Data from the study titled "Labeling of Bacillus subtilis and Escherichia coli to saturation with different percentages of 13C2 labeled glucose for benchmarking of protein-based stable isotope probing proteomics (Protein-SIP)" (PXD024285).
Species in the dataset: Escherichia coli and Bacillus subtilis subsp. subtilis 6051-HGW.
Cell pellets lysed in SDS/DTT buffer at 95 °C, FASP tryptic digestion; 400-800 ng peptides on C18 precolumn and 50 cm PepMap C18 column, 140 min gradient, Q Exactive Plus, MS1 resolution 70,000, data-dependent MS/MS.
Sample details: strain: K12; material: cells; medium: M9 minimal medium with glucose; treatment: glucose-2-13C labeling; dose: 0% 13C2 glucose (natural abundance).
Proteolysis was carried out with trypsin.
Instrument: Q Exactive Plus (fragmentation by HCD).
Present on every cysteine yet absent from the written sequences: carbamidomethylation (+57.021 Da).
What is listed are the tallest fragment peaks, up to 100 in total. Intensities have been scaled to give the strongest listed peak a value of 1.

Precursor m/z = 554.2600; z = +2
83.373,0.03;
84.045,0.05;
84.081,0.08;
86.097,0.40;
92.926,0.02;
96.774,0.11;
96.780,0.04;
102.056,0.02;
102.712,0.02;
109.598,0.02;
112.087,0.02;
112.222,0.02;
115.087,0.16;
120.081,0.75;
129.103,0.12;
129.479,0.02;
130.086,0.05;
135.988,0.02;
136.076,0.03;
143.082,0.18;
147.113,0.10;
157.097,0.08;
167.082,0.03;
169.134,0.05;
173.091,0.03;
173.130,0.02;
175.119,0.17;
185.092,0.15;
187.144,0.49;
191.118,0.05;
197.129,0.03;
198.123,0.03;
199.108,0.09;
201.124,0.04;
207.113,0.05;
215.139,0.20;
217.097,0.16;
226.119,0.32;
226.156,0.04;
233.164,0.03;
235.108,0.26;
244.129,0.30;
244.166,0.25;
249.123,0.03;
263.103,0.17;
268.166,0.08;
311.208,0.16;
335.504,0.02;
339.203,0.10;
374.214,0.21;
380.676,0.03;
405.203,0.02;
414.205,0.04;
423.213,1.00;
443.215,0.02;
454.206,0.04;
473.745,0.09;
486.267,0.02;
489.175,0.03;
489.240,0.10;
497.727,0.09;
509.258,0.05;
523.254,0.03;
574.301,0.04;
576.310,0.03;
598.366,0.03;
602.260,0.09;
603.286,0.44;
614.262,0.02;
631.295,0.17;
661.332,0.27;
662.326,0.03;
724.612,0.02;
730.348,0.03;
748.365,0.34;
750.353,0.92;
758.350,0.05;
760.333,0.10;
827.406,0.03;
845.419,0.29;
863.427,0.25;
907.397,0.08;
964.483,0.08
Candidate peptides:
* FDPSSGCLPK	99%
PTMs: only the fixed ones; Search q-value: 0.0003; Order not shown by the fragments: F1-D2, G6-L8
Labelled peaks: y1 = 147.113, y2 = 244.166, y5 = 574.301, y6 = 661.332, y7 = 748.365, y8 = 845.419, y8(2+) = 423.213, b2 = 263.103, y1-H2O = 129.103, y1-NH3 = 130.086, y2-H2O = 226.156, y7-H2O = 730.348, y8-H2O = 827.406, y8-H2O(2+) = 414.205, a2 = 235.108, internal PSSGC = 489.175, internal PSSGCL = 602.260, imm(K-NH3) = 84.081, imm(L/I) = 86.097, imm(F) = 120.081
Looks chimeric with: AATLFNDAQR, 2+, precursor 553.78. Ions: b2 = 143.082, y1 = 175.119, b3 = 244.129, y3 = 374.214, y4 = 489.240, y5 = 603.286, y6 = 750.353, y8 = 964.483